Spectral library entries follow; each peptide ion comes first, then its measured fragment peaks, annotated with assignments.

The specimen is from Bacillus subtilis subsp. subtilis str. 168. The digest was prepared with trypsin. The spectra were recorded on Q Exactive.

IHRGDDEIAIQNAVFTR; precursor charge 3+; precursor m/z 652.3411
101.072	205	Q immonium
110.570	147	?
111.633	170	?
118.087	146	?
120.081	263	F immonium
129.103	156	?
131.118	164	?
175.119	296	y1
186.123	177	?
189.519	138	?
192.069	376	?
212.009	884	?
224.041	322	?
242.152	148	?
263.138	581	?
291.134	425	?
314.232	144	?
412.188	306	b7^2
423.237	179	y3
522.301	246	y4
583.610	146	?
593.345	172	y5
694.320	166	b6
698.932	155	?
707.383	901	y6
773.406	600	?
823.364	648	b7
835.433	999	y7
948.513	408	y8
979.491	183	a9
1007.490	511	b9
1008.476	202	?
1989.958	163	?
Match probability: 0.99

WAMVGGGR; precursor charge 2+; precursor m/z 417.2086
102.056	564	?
104.053	255	M immonium
110.072	177	?
115.087	136	?
120.081	313	?
129.103	458	?
130.066	265	?
130.087	198	?
132.081	114	?
136.076	136	?
138.092	153	?
144.067	144	?
147.113	233	?
155.118	176	?
157.097	142	?
158.096	189	?
159.077	203	?
159.092	515	W immonium
167.082	174	?
170.060	141	?
173.129	575	?
175.120	246	y1
183.113	459	?
185.093	207	?
187.107	163	?
189.087	228	?
201.123	184	?
210.461	193	?
212.140	623	?
213.103	136	?
216.123	225	?
217.127	231	?
230.129	279	a2
232.142	113	y2
240.134	184	?
241.098	131	?
244.166	147	?
258.121	262	b2
284.162	135	?
299.219	242	?
303.215	149	?
322.188	257	?
327.214	537	?
346.184	232	y4
370.210	122	?
398.204	389	?
445.252	294	y5
450.283	619	?
453.228	212	?
469.279	229	?
497.273	168	?
504.288	127	?
576.294	584	y6
581.325	999	?
647.329	412	y7
692.357	614	?
698.360	172	?
710.370	828	?
811.435	160	?
816.384	316	?
866.454	524	?
967.503	563	?
1065.570	152	?
1206.628	261	?
Match probability: 0.99